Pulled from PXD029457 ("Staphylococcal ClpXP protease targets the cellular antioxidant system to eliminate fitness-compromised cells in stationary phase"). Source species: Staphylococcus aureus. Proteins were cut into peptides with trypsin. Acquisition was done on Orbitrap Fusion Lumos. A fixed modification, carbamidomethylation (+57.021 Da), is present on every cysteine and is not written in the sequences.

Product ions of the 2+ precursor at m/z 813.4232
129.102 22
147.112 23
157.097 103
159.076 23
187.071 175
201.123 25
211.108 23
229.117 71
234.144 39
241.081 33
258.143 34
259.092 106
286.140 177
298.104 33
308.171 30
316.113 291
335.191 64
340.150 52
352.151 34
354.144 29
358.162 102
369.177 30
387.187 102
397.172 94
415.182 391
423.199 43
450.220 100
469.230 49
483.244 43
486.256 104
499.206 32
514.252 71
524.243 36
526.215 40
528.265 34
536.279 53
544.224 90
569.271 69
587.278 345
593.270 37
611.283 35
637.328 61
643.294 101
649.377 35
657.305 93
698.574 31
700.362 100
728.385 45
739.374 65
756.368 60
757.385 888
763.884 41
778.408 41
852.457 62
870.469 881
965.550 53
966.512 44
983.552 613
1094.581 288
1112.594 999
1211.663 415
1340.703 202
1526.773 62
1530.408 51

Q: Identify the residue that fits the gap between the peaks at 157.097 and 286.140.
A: The gap is 129.043, which matches glutamate (E), residue mass 129.043.

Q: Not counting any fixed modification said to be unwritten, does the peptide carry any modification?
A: Modifications to report: none.

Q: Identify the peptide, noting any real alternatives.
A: VGEEVEIIGLHDTSK, high

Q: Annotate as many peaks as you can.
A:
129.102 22 a2
147.112 23 y1
157.097 103 b2
159.076 23 internal GE-28
187.071 175 internal GE
201.123 25 internal EV-28
211.108 23 internal EV-18
229.117 71 internal EV
234.144 39 y2
241.081 33 internal EE-18
258.143 34 a3
259.092 106 internal EE
286.140 177 b3
298.104 33 internal GEE-18
308.171 30 internal GLH
316.113 291 internal GEE
335.191 64 y3
340.150 52 internal EEV-18
352.151 34 unassigned
354.144 29 internal HDT
358.162 102 internal EEV
369.177 30 unassigned
387.187 102 a4
397.172 94 b4-18
415.182 391 b4
423.199 43 internal GLHD
450.220 100 y4
469.230 49 unassigned
483.244 43 unassigned
486.256 104 a5
499.206 32 unassigned
514.252 71 b5
524.243 36 unassigned
526.215 40 unassigned
528.265 34 unassigned
536.279 53 unassigned
544.224 90 unassigned
569.271 69 y5-18
587.278 345 y5
593.270 37 unassigned
611.283 35 unassigned
637.328 61 b12-18^2
643.294 101 b6
649.377 35 unassigned
657.305 93 unassigned
698.574 31 unassigned
700.362 100 y6
728.385 45 unassigned
739.374 65 y7-18
756.368 60 unassigned
757.385 888 y7
763.884 41 y14^2
778.408 41 unassigned
852.457 62 y8-18
870.469 881 y8
965.550 53 y9-18
966.512 44 unassigned
983.552 613 y9
1094.581 288 y10-18
1112.594 999 y10
1211.663 415 y11
1340.703 202 y12
1526.773 62 y14
1530.408 51 unassigned